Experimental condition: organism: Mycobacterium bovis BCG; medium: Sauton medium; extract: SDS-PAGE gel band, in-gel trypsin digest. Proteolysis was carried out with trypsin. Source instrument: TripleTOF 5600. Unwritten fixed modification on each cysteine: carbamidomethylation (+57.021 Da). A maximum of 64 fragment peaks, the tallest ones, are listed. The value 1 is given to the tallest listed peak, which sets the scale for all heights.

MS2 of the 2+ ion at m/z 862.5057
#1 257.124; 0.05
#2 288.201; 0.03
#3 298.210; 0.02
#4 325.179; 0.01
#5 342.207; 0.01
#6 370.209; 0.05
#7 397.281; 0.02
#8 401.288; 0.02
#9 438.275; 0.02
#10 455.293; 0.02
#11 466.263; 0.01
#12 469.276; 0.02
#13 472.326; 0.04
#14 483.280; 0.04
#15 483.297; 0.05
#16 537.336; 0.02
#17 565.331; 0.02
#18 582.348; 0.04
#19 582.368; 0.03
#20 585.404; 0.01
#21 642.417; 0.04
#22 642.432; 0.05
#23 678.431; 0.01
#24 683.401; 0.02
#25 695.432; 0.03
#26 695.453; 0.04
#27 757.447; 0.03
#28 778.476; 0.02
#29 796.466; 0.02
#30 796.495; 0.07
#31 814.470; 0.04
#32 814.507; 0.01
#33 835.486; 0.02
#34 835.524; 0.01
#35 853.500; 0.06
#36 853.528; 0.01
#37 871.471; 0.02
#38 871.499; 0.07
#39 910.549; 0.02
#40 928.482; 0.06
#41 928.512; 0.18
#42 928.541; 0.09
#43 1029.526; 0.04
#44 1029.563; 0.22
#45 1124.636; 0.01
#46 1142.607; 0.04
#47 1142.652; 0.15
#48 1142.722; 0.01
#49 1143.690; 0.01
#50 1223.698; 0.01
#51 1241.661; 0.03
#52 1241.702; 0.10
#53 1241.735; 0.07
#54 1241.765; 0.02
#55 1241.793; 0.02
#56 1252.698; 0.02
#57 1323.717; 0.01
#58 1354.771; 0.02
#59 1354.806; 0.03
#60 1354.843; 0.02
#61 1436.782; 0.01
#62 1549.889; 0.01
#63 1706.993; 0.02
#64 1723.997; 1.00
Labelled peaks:
b3: 257.124
y2: 288.201
internal ALI: 298.210
b4: 370.209
internal ALIV: 397.281
y3: 401.288
y4-NH3: 455.293
b5-NH3: 466.263
y4: 472.326
b5: 483.297
b6-NH3: 565.331
b6: 582.368
y5: 585.404
y6: 642.432
b7-NH3: 678.431
b7: 695.453
y7: 757.447
b8-H2O: 778.476
b8: 796.495
y8: 814.470
b9-H2O: 835.486
precursor-H2O++: 853.500
b9: 853.528
y9: 871.499
b10: 910.549
y10: 928.512
y11: 1029.563
y12-H2O: 1124.636
y12: 1142.652
y13-H2O: 1223.698
y13: 1241.735
b14: 1252.698
b15: 1323.717
y14: 1354.806
b16: 1436.782
b17: 1549.889
precursor: 1723.997
Best match: GQALIVLTGGGN(deam)GIALLR, confident, 99%
PTMs: deamidation on N12 | Elemental formula: C76H134N22O23 | Calculated monoisotopic mass: 1722.9992 Da | Matched intensity: 76%